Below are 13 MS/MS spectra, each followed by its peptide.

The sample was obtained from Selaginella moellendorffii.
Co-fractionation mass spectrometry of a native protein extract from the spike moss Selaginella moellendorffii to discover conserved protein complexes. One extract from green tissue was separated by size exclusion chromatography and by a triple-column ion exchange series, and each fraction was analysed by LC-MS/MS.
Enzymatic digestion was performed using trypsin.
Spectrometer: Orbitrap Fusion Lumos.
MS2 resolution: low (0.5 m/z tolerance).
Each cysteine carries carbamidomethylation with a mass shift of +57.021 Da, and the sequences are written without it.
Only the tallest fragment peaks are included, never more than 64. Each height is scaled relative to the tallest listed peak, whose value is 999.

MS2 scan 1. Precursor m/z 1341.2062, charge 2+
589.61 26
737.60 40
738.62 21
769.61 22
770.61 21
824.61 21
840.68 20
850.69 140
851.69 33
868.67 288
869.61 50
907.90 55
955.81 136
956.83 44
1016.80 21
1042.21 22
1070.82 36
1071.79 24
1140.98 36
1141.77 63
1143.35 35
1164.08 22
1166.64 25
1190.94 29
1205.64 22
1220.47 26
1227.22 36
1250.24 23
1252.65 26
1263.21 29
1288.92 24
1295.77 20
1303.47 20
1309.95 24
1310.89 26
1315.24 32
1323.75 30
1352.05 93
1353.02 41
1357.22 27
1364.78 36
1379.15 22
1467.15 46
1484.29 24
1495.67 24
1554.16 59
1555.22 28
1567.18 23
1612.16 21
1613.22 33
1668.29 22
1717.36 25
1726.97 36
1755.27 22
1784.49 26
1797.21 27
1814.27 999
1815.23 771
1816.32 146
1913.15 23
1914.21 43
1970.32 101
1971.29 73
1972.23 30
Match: GADIIELGVPYSDPLADGPVIQAAATK
Reliability: 0.90
Modified residues: none | Elemental formula: C120H193N29O40 | Measured neutral mass: 2680.398 Da | Residues whose order the peaks leave open: G1-L7, P10-Y11, P14-L15, G18-I21, Q22-K27
Matched peaks: [(589.61, "y6"), (769.61, "b8"), (840.68, "a9"), (850.69, "b9-H2O"), (851.69, "b9-H2O isotope"), (868.67, "b9"), (869.61, "b9 isotope"), (907.90, "y18++"), (955.81, "y10"), (956.83, "y10 isotope"), (1070.82, "y11"), (1071.79, "y11 isotope"), (1141.77, "y12"), (1352.05, "y14"), (1353.02, "y14 isotope"), (1467.15, "y15"), (1554.16, "y16"), (1555.22, "y16 isotope"), (1612.16, "b16"), (1726.97, "b17"), (1797.21, "y18-NH3"), (1814.27, "y18"), (1815.23, "y18 isotope"), (1913.15, "y19"), (1970.32, "y20"), (1971.29, "y20 isotope")]

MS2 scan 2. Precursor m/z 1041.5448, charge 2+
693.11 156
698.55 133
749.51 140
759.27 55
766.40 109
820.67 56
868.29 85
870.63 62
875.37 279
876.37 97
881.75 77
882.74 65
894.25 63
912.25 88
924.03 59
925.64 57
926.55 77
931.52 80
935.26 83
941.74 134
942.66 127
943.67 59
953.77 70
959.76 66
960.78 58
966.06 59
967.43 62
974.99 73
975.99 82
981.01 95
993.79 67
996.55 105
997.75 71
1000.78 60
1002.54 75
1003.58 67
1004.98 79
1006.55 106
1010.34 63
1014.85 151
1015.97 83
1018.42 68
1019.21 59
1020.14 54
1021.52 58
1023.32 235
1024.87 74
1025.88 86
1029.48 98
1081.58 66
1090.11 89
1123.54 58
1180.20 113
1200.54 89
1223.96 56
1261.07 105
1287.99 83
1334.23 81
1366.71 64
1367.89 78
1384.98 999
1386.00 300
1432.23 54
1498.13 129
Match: DQVLELPPGGTLLGSSQNTR
Reliability: 0.90
Modified residues: none | Elemental formula: C88H148N26O32 | Measured neutral mass: 2081.075 Da | Residues whose order the peaks leave open: D1-V3, L4-E5, P8-G10, T11-L13, G14-R20
Matched peaks: [(693.11, "y14++"), (698.55, "b6"), (749.51, "y7"), (870.63, "y17++"), (931.52, "b9-H2O"), (1006.55, "b10"), (1287.99, "y13"), (1367.89, "y14-NH3"), (1384.98, "y14"), (1386.00, "y14 isotope"), (1498.13, "y15")]

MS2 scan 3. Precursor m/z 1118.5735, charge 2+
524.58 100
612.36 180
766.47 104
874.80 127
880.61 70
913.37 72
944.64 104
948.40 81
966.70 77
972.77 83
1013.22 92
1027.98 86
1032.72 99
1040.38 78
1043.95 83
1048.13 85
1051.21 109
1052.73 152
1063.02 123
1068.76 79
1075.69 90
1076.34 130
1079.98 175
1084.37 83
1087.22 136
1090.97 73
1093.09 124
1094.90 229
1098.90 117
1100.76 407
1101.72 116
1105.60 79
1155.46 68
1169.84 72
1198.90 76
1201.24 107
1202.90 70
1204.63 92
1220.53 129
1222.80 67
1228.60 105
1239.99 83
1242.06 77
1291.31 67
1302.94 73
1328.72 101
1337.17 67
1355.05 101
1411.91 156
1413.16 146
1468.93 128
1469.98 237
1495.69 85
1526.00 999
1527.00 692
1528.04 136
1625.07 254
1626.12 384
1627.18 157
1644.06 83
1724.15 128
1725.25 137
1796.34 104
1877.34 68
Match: AQELAVVGGGDTATEEALYLTK
Reliability: 0.99
Modified residues: none | Elemental formula: C97H158N24O36 | Measured neutral mass: 2235.132 Da | Residues whose order the peaks leave open: A1-A5, E15-L18, Y19-K22
Matched peaks: [(524.58, "y4"), (966.70, "y8"), (1098.90, "b12"), (1169.84, "b13"), (1222.80, "y11-NH3"), (1239.99, "y11"), (1355.05, "y12"), (1411.91, "y13"), (1468.93, "y14"), (1526.00, "y15"), (1527.00, "y15 isotope"), (1625.07, "y16"), (1724.15, "y17"), (1725.25, "y17 isotope")]

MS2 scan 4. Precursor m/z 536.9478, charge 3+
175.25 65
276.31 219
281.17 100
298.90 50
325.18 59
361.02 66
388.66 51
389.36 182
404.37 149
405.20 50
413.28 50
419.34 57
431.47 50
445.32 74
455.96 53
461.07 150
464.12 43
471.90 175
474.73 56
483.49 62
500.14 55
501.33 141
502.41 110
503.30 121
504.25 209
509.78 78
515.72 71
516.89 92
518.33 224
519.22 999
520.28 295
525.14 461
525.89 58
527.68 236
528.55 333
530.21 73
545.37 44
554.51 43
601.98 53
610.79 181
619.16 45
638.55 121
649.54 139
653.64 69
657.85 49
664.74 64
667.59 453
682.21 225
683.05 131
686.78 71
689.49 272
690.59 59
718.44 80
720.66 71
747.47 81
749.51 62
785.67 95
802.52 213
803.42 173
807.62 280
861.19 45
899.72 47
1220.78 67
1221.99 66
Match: VFSPEEISAM(ox)ILTR
Reliability: 0.99
Modified residues: oxidation on M10 | Elemental formula: C71H117N17O23S | Measured neutral mass: 1607.822 Da | Residues whose order the peaks leave open: V1-F2
Matched peaks: [(175.25, "y1"), (276.31, "y2"), (361.02, "y6++"), (389.36, "y3"), (404.37, "y7++"), (413.28, "b4-H2O"), (431.47, "b4"), (445.32, "b8++"), (461.07, "y8++"), (471.90, "b9-H2O++"), (525.14, "y9++"), (545.37, "b10-H2O++"), (554.51, "b10++"), (601.98, "b11-H2O++"), (610.79, "b11++"), (638.55, "y11++"), (649.54, "y5"), (667.59, "b12++"), (682.21, "y12++"), (689.49, "b6"), (690.59, "b6 isotope"), (720.66, "y6"), (802.52, "b7"), (807.62, "y7"), (1220.78, "b11")]

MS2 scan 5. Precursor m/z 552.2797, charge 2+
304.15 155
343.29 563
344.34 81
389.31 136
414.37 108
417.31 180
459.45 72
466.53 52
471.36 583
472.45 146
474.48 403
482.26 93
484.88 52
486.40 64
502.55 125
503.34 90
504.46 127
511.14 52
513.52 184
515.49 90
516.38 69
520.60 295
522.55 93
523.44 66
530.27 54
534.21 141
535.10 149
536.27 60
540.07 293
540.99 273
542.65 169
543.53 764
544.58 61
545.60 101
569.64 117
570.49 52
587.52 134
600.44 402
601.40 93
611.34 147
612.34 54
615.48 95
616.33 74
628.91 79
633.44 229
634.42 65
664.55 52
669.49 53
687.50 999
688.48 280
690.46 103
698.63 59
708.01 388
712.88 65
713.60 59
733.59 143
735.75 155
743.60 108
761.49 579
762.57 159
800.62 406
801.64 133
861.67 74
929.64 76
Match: VGM(ox)ISEGAPAR
Reliability: 0.99
Modified residues: oxidation on M3 | Elemental formula: C45H78N14O16S | Measured neutral mass: 1102.545 Da | Residues whose order the peaks leave open: V1-G2, P9-R11
Matched peaks: [(304.15, "b3"), (343.29, "y3"), (389.31, "a4"), (414.37, "y4"), (417.31, "b4"), (471.36, "y5"), (472.45, "y5 isotope"), (474.48, "y9++"), (486.40, "b5-H2O"), (504.46, "b5"), (543.53, "parent-H2O++"), (600.44, "y6"), (601.40, "y6 isotope"), (615.48, "b6-H2O"), (633.44, "b6"), (634.42, "b6 isotope"), (669.49, "y7-H2O"), (687.50, "y7"), (688.48, "y7 isotope"), (690.46, "b7"), (761.49, "b8"), (762.57, "b8 isotope"), (800.62, "y8"), (801.64, "y8 isotope")]

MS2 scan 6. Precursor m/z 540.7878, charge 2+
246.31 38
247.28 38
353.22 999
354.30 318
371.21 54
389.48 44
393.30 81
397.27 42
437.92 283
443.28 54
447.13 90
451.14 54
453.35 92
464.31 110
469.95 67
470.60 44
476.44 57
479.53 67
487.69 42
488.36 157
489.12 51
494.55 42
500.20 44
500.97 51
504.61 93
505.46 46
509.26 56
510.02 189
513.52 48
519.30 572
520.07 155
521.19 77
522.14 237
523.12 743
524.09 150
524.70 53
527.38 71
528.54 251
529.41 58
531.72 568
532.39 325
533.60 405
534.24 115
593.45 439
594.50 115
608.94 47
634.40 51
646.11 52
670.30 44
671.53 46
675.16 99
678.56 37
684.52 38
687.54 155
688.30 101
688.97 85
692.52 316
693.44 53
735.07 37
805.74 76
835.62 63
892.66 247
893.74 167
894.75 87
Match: TSSLVEAFAR
Reliability: 0.99
Modified residues: none | Elemental formula: C47H77N13O16 | Organism: Selaginella moellendorffii | Measured neutral mass: 1079.561 Da | Residues whose order the peaks leave open: T1-S2, S3-L4, A9-R10
Matched peaks: [(246.31, "y2"), (371.21, "b4-H2O"), (393.30, "y3"), (437.92, "y8-H2O++"), (447.13, "y8++"), (464.31, "y4"), (488.36, "b5"), (531.72, "parent-H2O++"), (593.45, "y5"), (594.50, "y5 isotope"), (692.52, "y6"), (693.44, "y6 isotope"), (835.62, "b8"), (892.66, "y8"), (893.74, "y8 isotope")]

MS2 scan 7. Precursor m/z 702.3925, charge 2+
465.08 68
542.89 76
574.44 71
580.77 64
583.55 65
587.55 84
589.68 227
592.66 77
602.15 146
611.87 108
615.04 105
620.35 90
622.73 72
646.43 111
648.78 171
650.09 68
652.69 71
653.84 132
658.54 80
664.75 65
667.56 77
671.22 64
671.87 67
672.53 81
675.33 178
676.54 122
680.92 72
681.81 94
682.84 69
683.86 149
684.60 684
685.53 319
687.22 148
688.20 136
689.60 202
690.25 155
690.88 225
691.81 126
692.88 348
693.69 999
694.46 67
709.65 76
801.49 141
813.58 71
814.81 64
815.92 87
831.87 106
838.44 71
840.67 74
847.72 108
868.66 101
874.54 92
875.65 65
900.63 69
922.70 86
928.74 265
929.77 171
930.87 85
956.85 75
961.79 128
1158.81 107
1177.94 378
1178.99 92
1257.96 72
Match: LLTDNYPELVVK
Reliability: 0.99
Modified residues: none | Elemental formula: C65H106N14O20 | Measured neutral mass: 1402.770 Da | Residues whose order the peaks leave open: T3-D4, E8-V10
Matched peaks: [(587.55, "y5"), (589.68, "y10++"), (667.56, "y6-NH3"), (684.60, "y6"), (685.53, "y6 isotope"), (693.69, "parent-H2O++"), (847.72, "y7"), (928.74, "b8-H2O"), (929.77, "b8-H2O isotope"), (961.79, "y8"), (1158.81, "b10"), (1177.94, "y10"), (1178.99, "y10 isotope"), (1257.96, "b11")]

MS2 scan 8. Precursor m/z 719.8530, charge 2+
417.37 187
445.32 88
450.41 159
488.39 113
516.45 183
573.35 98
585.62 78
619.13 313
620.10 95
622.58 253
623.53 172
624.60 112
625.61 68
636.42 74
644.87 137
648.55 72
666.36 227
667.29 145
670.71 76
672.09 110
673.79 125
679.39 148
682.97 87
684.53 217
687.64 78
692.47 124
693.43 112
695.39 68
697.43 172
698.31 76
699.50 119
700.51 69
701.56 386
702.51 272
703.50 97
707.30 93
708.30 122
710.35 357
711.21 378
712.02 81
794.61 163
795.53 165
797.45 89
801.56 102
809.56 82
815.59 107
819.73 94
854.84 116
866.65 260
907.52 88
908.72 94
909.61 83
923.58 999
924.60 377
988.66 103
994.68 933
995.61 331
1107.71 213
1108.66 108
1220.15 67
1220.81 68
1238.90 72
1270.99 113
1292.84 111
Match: APYIAGGSNANFEK
Reliability: 0.99
Modified residues: none | Elemental formula: C64H95N17O21 | Measured neutral mass: 1437.691 Da | Residues whose order the peaks leave open: P2-Y3, S8-E13
Matched peaks: [(417.37, "a4"), (445.32, "b4"), (488.39, "a5"), (516.45, "b5"), (573.35, "b6"), (684.53, "y13++"), (699.50, "b8-H2O"), (711.21, "parent-H2O++"), (809.56, "y7"), (866.65, "y8"), (923.58, "y9"), (924.60, "y9 isotope"), (988.66, "a11"), (994.68, "y10"), (995.61, "y10 isotope"), (1107.71, "y11"), (1108.66, "y11 isotope"), (1292.84, "b13")]

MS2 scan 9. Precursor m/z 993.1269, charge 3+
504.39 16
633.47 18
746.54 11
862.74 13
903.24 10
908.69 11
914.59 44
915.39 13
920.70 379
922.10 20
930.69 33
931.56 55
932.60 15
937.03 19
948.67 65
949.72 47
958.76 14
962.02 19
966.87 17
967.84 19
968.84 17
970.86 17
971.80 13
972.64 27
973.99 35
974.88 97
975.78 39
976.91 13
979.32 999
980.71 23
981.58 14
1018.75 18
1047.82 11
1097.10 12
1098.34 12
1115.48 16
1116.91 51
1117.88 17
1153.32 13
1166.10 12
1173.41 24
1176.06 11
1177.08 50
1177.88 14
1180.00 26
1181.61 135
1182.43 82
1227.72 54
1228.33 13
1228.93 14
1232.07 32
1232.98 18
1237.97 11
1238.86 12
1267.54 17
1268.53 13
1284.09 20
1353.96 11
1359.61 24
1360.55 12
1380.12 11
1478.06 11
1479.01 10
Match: QFVSTWLGNEDTVFDGYSNALEGWNK
Reliability: 0.90
Modified residues: none | Elemental formula: C135H189N33O44 | Organism: Selaginella moellendorffii | Measured neutral mass: 2976.359 Da | Residues whose order the peaks leave open: Q1-G16, N19-L21, E22-K26
Matched peaks: [(931.56, "y8"), (932.60, "y8 isotope"), (980.71, "b17++"), (1173.41, "b21++"), (1181.61, "y10"), (1182.43, "y10 isotope")]

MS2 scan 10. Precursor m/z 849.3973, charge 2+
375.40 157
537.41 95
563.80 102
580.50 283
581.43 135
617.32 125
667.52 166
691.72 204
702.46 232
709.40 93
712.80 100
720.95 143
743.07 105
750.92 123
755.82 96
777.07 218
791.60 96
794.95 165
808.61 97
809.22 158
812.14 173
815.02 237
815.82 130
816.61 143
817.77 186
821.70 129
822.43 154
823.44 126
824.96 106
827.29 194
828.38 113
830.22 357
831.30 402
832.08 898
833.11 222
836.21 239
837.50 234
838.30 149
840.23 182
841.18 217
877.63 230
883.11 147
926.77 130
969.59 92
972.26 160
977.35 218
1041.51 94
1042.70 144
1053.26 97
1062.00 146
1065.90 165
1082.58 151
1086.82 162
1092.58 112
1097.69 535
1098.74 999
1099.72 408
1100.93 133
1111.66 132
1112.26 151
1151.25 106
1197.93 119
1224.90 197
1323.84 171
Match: (pyro)-QFSQSM(ox)INM(ox)GAIEVK
Reliability: 0.85
Modified residues: cyclisation to pyroglutamate on the N-terminus, oxidation on M6 and oxidation on M9 | Elemental formula: C72H116N18O25S2 | Measured neutral mass: 1696.780 Da | Residues whose order the peaks leave open: Q1-Q4, S5-I7, N8-M9, G10-I12, E13-K15
Matched peaks: [(375.40, "y3"), (821.70, "b7"), (877.63, "y8"), (1082.58, "b9"), (1224.90, "y11"), (1323.84, "b12")]

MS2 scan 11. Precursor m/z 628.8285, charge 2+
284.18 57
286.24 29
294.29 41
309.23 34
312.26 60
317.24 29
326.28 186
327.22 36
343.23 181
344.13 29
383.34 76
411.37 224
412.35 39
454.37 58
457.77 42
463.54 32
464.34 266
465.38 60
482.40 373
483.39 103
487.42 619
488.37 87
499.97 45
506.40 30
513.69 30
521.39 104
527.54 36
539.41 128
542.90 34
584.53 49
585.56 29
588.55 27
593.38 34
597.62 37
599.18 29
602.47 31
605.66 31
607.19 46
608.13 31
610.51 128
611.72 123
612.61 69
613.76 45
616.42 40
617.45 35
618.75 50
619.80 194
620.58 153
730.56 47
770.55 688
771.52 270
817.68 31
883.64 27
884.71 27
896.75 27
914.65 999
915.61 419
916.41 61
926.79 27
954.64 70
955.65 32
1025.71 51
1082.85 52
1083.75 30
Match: WRPSGADLAAGR
Reliability: 0.99
Modified residues: none | Elemental formula: C54H85N19O16 | Measured neutral mass: 1255.642 Da | Residues whose order the peaks leave open: W1-R2, P3-S4, G5-A6, G11-R12
Matched peaks: [(286.24, "y3-NH3"), (326.28, "b2-NH3"), (343.23, "b2"), (487.42, "y5"), (488.37, "y5 isotope"), (602.47, "y6"), (619.80, "parent-H2O++"), (730.56, "y8"), (770.55, "b7"), (771.52, "b7 isotope"), (883.64, "b8"), (914.65, "y10"), (915.61, "y10 isotope"), (954.64, "b9"), (955.65, "b9 isotope"), (1025.71, "b10")]

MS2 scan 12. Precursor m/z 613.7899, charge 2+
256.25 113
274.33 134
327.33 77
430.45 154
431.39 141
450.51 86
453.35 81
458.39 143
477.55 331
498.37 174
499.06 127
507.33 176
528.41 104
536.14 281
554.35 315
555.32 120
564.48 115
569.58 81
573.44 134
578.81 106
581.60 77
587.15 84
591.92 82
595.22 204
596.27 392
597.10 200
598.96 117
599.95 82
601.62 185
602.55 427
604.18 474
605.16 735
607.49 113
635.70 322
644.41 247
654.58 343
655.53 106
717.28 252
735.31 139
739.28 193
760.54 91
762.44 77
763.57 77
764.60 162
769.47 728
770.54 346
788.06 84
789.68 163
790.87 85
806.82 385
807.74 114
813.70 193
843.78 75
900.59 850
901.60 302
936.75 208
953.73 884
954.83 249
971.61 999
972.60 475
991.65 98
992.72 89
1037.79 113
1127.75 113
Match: VGVAMDFSEGSK
Reliability: 0.99
Modified residues: none | Elemental formula: C52H83N13O19S | Organism: Selaginella moellendorffii | Measured neutral mass: 1225.565 Da | Residues whose order the peaks leave open: S8-K12
Matched peaks: [(256.25, "b3"), (274.33, "y3-NH3"), (327.33, "b4"), (430.45, "a5"), (458.39, "b5"), (507.33, "y5"), (536.14, "y10++"), (564.48, "y11++"), (573.44, "b6"), (605.16, "parent-H2O++"), (654.58, "y6"), (655.53, "y6 isotope"), (769.47, "y7"), (770.54, "y7 isotope"), (900.59, "y8"), (901.60, "y8 isotope"), (971.61, "y9"), (972.60, "y9 isotope"), (1127.75, "y11")]

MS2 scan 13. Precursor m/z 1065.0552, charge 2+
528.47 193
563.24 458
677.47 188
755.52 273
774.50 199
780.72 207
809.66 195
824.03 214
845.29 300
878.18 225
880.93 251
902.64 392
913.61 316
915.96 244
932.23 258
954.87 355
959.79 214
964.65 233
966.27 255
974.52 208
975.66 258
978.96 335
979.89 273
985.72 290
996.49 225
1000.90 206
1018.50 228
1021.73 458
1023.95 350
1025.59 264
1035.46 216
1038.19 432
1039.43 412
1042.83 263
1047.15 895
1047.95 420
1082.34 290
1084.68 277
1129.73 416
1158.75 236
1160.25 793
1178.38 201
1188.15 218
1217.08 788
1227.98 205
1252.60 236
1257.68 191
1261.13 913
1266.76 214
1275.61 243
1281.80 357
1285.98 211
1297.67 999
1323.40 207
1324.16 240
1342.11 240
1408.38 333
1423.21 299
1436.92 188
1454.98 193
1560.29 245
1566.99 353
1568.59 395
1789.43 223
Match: (ac)-GELLDPFVSNILLLDDEGK
Reliability: 0.90
Modified residues: acetylation on the N-terminus | Elemental formula: C96H153N21O33 | Measured neutral mass: 2128.096 Da | Residues whose order the peaks leave open: G1-D5, P6-V8, N10-I11, D15-K19
Matched peaks: [(563.24, "y5"), (780.72, "y14++"), (902.64, "y8"), (913.61, "b8"), (1129.73, "y10"), (1436.92, "b13-NH3"), (1566.99, "b14")]